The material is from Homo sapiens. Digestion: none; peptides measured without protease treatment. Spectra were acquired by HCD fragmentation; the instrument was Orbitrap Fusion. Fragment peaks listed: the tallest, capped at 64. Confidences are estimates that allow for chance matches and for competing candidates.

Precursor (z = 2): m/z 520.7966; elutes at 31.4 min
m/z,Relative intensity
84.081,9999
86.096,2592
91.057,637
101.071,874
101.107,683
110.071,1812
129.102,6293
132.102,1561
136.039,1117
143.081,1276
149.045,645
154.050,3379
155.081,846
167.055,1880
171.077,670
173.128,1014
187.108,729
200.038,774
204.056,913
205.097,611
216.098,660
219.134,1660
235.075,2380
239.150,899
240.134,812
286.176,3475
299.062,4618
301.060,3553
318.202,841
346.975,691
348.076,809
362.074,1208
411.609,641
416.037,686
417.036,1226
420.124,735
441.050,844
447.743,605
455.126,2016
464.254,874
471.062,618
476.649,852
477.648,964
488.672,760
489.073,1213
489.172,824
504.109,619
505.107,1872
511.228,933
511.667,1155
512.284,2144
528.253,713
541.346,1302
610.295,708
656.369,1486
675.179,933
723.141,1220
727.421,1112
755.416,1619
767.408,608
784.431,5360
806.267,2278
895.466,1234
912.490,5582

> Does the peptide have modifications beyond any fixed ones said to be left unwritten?
The answer is no.

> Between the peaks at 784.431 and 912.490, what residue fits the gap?
The interval measures 128.059 and matches glutamine (Q), residue mass 128.059.

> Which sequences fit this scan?
  KQQDRVPGL - secure, 99%

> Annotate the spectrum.
- y1, 132.10
- y3, 286.18
- y5, 541.35
- y6, 656.37
- y7, 784.43
- y8, 912.49
- b6, 755.42
- y7-NH3, 767.41
- y8-NH3, 895.47
- y8-H2O++, 447.74
- b2-H2O, 239.15
- b2-NH3, 240.13
- a1, 101.11
- a6, 727.42
- precursor-NH3++, 512.28
- int. QQDR, 528.25
- immonium K-NH3, 84.08
- immonium L/I, 86.10
- immonium Q, 101.07

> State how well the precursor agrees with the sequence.
The error is +1.2 ppm, given a calculated m/z of 520.7960.

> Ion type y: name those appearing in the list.
y1, y3, y5, y6, y7 and y8.

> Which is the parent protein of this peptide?
Kinesin-like protein KIF18B (KIF18B, Q86Y91), residues 233 to 241.

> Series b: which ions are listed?
b6.